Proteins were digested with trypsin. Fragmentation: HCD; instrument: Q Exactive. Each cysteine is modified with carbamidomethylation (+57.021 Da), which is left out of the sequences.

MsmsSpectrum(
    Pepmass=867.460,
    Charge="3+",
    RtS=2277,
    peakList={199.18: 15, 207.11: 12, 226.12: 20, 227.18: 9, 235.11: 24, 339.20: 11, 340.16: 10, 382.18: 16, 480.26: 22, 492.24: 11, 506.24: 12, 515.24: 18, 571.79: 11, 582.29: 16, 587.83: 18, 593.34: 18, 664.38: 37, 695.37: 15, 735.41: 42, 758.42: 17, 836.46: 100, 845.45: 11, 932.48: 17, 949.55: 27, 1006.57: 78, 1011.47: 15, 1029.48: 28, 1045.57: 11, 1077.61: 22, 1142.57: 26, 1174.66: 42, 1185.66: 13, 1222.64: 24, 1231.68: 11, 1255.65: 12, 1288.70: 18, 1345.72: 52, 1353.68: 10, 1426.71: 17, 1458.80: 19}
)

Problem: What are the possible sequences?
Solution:
* EKVHCDFLILGGGPAGLTAAIYAAR | 0.99

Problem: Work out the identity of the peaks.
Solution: 480.26 [y4], 593.34 [y5], 664.38 [y6], 735.41 [y7], 836.46 [y8], 949.55 [y9], 1006.57 [y10], 1077.61 [y11], 1174.66 [y12], 587.83 [y12++], 1231.68 [y13], 1288.70 [y14], 1345.72 [y15], 1458.80 [y16], 1029.48 [b8], 515.24 [b8++], 1142.57 [b9], 571.79 [b9++], 1255.65 [b10], 1426.71 [b13], 339.20 [b3-H2O], 1011.47 [b8-H2O], 506.24 [b8-H2O++], 199.18 [int(LI-CO)], 207.11 [int(YA-CO)], 226.12 [int(GPA)], 227.18 [int(LI)], 235.11 [int(YA)]

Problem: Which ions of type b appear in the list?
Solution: b8, b9, b10 and b13.